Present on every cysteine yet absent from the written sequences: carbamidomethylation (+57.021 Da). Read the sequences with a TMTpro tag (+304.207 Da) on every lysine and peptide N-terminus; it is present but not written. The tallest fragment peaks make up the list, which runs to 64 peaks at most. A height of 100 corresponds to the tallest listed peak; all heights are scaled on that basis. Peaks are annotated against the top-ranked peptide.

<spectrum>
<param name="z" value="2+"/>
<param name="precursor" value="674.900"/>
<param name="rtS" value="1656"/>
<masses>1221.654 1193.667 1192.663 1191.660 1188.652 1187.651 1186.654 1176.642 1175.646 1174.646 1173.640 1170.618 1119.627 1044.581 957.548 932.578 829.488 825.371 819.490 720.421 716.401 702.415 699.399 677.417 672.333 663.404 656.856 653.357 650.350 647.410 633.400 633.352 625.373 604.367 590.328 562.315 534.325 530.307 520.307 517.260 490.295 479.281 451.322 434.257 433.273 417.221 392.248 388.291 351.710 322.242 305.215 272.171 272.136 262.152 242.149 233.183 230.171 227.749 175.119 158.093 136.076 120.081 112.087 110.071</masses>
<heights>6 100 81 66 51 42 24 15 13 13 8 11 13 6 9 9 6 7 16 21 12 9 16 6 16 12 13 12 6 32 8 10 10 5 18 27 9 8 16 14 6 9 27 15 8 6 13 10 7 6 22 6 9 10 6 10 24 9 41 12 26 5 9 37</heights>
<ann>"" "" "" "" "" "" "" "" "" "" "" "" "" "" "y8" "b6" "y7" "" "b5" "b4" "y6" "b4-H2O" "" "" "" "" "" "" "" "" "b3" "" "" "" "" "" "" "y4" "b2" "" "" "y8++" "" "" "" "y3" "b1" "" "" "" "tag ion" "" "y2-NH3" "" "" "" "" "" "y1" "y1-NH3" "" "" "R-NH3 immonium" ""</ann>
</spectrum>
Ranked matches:
#1 SQISVLQNR 0.99
PTMs: only the fixed ones | Elemental formula: C51[13C]7H102N16[15N]2O18 | Calculated mass: 1347.7795 Da | Protein match: Alpha-mannosidase 2x (MAN2A2, P49641) | Protein positions: 45-53 | Taxon: Homo sapiens

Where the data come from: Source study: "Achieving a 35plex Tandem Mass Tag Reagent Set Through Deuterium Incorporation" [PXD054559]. Derived from Homo sapiens. Sample conditions: material: cells. Cleavage enzyme: trypsin. Peptides were fragmented with HCD.